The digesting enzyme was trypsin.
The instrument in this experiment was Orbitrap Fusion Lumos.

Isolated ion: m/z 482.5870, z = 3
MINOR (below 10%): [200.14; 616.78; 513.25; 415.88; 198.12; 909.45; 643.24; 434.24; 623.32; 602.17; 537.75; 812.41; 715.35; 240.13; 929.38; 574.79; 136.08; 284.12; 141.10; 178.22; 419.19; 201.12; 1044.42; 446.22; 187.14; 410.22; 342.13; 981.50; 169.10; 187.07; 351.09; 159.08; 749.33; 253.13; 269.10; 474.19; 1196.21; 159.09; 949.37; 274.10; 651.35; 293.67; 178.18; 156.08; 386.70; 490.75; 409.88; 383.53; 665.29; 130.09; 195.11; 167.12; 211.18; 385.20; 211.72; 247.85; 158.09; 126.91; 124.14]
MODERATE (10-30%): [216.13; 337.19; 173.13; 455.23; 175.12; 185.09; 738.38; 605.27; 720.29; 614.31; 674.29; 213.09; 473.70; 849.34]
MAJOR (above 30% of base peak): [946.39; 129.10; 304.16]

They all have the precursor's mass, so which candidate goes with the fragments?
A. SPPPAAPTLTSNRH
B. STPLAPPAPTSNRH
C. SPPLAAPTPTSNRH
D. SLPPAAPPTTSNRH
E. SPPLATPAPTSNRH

(D)
Compare the matched b and y ions: 4 for A, 3 for B, 8 for C, 11 for D and 5 for E.

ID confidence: near certain, 99%
Peak annotations:
y1	156.08
a2	173.13
b2	201.12
y11^3+	383.53
y12^3+	415.88
y8-H2O^2+	446.22
y8^2+	455.23
y9^2+	490.75
y4	513.25
y11^2+	574.79
y5	614.31
y12^2+	623.32
y6	715.35
y7	812.41
y8	909.45